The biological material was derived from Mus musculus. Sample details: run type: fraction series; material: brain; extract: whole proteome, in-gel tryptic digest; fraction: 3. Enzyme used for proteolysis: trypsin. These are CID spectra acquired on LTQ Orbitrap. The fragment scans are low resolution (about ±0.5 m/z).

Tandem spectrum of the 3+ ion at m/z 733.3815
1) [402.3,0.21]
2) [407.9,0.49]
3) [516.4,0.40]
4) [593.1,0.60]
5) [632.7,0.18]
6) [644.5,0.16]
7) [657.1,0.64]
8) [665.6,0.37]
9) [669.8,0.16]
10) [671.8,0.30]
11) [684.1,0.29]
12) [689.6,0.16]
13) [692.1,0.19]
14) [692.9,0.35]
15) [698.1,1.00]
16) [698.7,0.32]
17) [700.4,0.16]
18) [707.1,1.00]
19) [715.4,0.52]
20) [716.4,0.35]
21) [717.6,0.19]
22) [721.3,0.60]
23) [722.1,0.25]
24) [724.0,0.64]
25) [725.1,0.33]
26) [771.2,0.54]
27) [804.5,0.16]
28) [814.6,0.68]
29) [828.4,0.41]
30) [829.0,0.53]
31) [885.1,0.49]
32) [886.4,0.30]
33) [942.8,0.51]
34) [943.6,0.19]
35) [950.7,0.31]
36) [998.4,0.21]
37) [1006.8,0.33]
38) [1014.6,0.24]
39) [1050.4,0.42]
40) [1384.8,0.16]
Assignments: 814.6 is y7, 657.1 is y12++, 593.1 is y11++, 721.3 is y13++, 771.2 is y14++, 942.8 is y17++, 407.9 is y7++, 885.1 is y16++, 1050.4 is y19++, 828.4 is y15++, 692.9 is b13++, 1006.8 is y18++, 1014.6 is b9, 402.3 is a4, 700.4 is y6-NH3 or y19+++, 1384.8 is b13
Peptide: VSQDLDVEKPDASPTSLQLR (99%)
Modified residues: none
Precursor error: +0.0 ppm
Backbone bonds with an ion: 10 of 19
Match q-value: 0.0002
Precursor neutral mass: 2197.123 Da
Order not shown by the fragments: P10-S13, P14-R20